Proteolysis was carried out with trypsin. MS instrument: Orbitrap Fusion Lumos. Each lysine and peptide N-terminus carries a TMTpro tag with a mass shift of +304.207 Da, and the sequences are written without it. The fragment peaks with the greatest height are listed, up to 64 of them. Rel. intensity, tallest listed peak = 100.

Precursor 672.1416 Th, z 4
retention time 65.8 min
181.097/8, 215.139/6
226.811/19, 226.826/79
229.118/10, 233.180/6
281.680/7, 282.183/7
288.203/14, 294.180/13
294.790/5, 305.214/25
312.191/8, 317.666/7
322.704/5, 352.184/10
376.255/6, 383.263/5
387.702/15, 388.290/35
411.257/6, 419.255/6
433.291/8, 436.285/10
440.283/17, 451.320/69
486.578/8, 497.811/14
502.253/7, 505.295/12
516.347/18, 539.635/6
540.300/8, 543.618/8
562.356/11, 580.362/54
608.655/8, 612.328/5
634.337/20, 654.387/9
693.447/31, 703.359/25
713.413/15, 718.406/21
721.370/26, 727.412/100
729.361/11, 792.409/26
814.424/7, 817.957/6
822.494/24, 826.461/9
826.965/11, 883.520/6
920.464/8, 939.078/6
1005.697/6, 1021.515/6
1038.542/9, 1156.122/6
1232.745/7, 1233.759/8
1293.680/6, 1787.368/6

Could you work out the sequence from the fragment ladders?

With m/z 672.1416 and charge 4+, the precursor has a neutral mass of 2684.537 Da.

Here is the y series, read from the C-terminus and starting from water plus a proton (19.018):
y1 451.320: +432.302 = K(+304.21)
y2 580.362: +129.042 = E
y3 693.447: +113.085 = L/I
y4 822.494: +129.047 = E
y? 1232.745: +410.251 = residues not identified by this step
Step from the last y ion to MH+: 1452.80 = residues not identified by this step

b ions: N-terminus first, starting mass one proton (1.007):
b1 376.255: +375.248 = A with the terminal +304.21
b2 505.295: +129.040 = E
b3 634.337: +129.042 = E
b4 721.370: +87.033 = S
b5 792.409: +71.039 = A
b6 920.464: +128.055 = Q
b7 1021.515: +101.051 = T

Joining the ladders at b 1021.515 and y 1232.745: 432.29 = K(+304.21)

Partial sequence: AEESAQTK<410.251>ELEK. Read L as L or I.

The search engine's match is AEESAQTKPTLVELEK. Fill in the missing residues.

Gap 410.251 -> PTLV (410.253)
Its calculated mass is 2684.542 Da, and the precursor gives 2684.537.

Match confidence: firm
Labelled peaks:
b(8)++	727.412
y(1)	451.320
y(2)	580.362
y(3)	693.447
b(5)	792.409
b(4)	721.370
tag ion	305.214
b(4)-H2O	703.359
y(4)	822.494
b(8)-H2O++	718.406
b(3)	634.337
PTL-H2O internal	294.180
b(2)	505.295
y(2)-H2O	562.356
b(10)++ M+1	826.965
VE internal	229.118
b(10)++	826.461
PTL internal	312.191
b(6)	920.464
PTLVE internal	540.300
y(8)	1232.745
y(2)-H2O++	281.680
TL internal	215.139
b(7)	1021.515
b(1)	376.255